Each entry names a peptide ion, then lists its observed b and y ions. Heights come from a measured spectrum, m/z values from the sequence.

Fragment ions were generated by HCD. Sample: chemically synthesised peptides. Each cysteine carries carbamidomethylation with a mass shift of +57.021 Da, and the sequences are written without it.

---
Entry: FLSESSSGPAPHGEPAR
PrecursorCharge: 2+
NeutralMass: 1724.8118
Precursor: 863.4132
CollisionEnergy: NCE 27
mzs: [175.119, 261.160, 343.209, 348.192, 466.241, 472.251, 477.234, 494.752, 529.273, 538.268, 564.266, 581.784, 625.300, 651.298, 666.332, 689.821, 692.312, 733.337, 738.330, 763.385, 789.879, 795.352, 834.422, 931.474, 963.442, 988.496, 1060.495, 1075.528, 1162.560, 1197.553, 1249.592, 1254.575, 1378.635, 1383.618, 1465.667, 1551.707]
intensities: [101, 219, 613, 116, 30, 101, 56, 40, 471, 73, 42, 71, 244, 51, 99, 134, 20, 909, 31, 1000, 161, 37, 57, 577, 119, 554, 15, 402, 325, 233, 354, 75, 88, 318, 311, 63]
annotation: ["y1", "b2", "y3", "b3", "y9++", "y4", "b4", "y10++", "y5", "y11++", "b5", "y12++", "y13++", "b6", "y6", "y14++", "b14++", "y15++", "b7", "y7", "y16++", "b8", "y8", "y9", "b10", "y10", "b11", "y11", "y12", "b12", "y13", "b13", "y14", "b14", "y15", "b16"]

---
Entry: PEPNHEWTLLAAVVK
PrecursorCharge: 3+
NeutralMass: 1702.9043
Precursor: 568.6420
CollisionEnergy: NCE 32
mzs: [147.113, 173.128, 227.103, 246.181, 288.132, 345.250, 352.654, 416.287, 438.198, 445.693, 487.324, 496.217, 552.759, 575.257, 600.408, 609.301, 633.864, 644.820, 680.338, 690.885, 704.300, 713.492, 739.412, 779.407, 803.933, 814.540, 890.379, 1000.619, 1104.511, 1129.662, 1266.720, 1359.669]
intensities: [381, 11, 1000, 500, 344, 170, 397, 215, 99, 158, 499, 214, 248, 201, 602, 193, 333, 251, 72, 103, 283, 423, 809, 11, 41, 514, 64, 438, 76, 211, 48, 19]
annotation: ["y1", "y3++", "b2", "y2", "b5++", "y3", "b6++", "y4", "b4", "b7++", "y5", "b8++", "b9++", "b5", "y6", "b10++", "y11++", "b11++", "b12++", "y12++", "b6", "y7", "y13++", "b14++", "y14++", "y8", "b7", "y9", "b9", "y10", "y11", "b12"]

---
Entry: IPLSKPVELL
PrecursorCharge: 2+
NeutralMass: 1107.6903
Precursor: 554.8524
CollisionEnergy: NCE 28
mzs: [132.102, 211.144, 245.186, 270.181, 324.228, 368.242, 374.229, 393.242, 411.260, 432.763, 489.305, 498.310, 539.355, 570.350, 698.445, 735.476, 785.477, 864.519, 898.561, 977.603, 995.614]
intensities: [189, 309, 217, 4, 45, 30, 44, 10, 32, 501, 143, 1000, 77, 261, 71, 52, 466, 384, 397, 91, 311]
annotation: ["y1", "b2", "y2", "b5++", "b3", "b7++", "y3", "y7++", "b4", "b8++", "b9++", "y9++", "b5", "y5", "y6", "b7", "y7", "b8", "y8", "b9", "y9"]

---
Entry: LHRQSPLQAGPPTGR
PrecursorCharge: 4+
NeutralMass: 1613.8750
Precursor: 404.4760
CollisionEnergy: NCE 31
mzs: [175.119, 215.624, 232.140, 251.150, 264.150, 292.661, 311.675, 320.851, 333.188, 360.201, 407.251, 416.743, 430.241, 480.772, 516.291, 527.294, 535.310, 544.802, 584.315, 622.342, 655.352, 719.395, 832.479, 960.537]
intensities: [76, 42, 39, 42, 195, 5, 64, 31, 106, 179, 9, 411, 1000, 541, 156, 290, 8, 166, 52, 90, 41, 17, 136, 10]
annotation: ["y1", "y4++", "y2", "b2", "y5++", "y6++", "b5++", "b8+++", "y3", "b6++", "b3", "b7++", "y4", "b8++", "b9++", "y5", "b4", "b10++", "y6", "b5", "y7", "b6", "b7", "b8"]

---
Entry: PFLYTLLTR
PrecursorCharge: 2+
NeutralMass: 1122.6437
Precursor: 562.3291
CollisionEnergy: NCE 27
mzs: [175.119, 245.128, 276.167, 358.213, 383.727, 389.251, 440.269, 502.335, 513.803, 521.276, 603.382, 622.324, 735.408, 766.446, 848.492, 879.530, 1026.598]
intensities: [48, 1000, 57, 467, 6, 85, 8, 122, 25, 84, 347, 30, 22, 614, 11, 810, 229]
annotation: ["y1", "b2", "y2", "b3", "y6++", "y3", "y7++", "y4", "y8++", "b4", "y5", "b5", "b6", "y6", "b7", "y7", "y8"]

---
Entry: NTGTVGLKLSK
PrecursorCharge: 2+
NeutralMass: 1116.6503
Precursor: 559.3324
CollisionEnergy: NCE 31
mzs: [147.113, 216.098, 234.145, 273.119, 347.229, 372.753, 374.167, 423.276, 451.787, 473.235, 475.324, 502.311, 530.257, 588.408, 643.341, 645.429, 744.498, 771.436, 845.545, 902.567, 971.552, 1003.615]
intensities: [122, 591, 211, 68, 153, 50, 142, 46, 217, 18, 157, 335, 13, 71, 17, 708, 444, 16, 258, 1000, 39, 64]
annotation: ["y1", "b2", "y2", "b3", "y3", "y7++", "b4", "y8++", "y9++", "b5", "y4", "y10++", "b6", "y5", "b7", "y6", "y7", "b8", "y8", "y9", "b10", "y10"]

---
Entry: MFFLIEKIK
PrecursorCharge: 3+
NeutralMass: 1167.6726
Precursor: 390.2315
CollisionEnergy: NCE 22
mzs: [147.113, 194.650, 259.171, 260.197, 279.116, 315.713, 372.255, 388.292, 426.185, 445.789, 517.334, 519.323, 539.269, 630.419, 743.503, 781.395, 890.571]
intensities: [51, 5, 6, 48, 94, 24, 69, 81, 101, 477, 334, 1000, 43, 458, 501, 6, 76]
annotation: ["y1", "y3++", "y4++", "y2", "b2", "y5++", "y6++", "y3", "b3", "y7++", "y4", "y8++", "b4", "y5", "y6", "b6", "y7"]

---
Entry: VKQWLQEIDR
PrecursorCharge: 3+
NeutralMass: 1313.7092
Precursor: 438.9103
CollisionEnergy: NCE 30
mzs: [175.119, 228.171, 290.146, 328.200, 356.229, 403.230, 480.251, 532.273, 542.309, 608.328, 655.393, 660.331, 959.495]
intensities: [519, 154, 241, 77, 85, 394, 334, 1000, 266, 459, 103, 562, 101]
annotation: ["y1", "b2", "y2", "b5++", "b3", "y3", "y7++", "y4", "b4", "y9++", "b5", "y5", "y7"]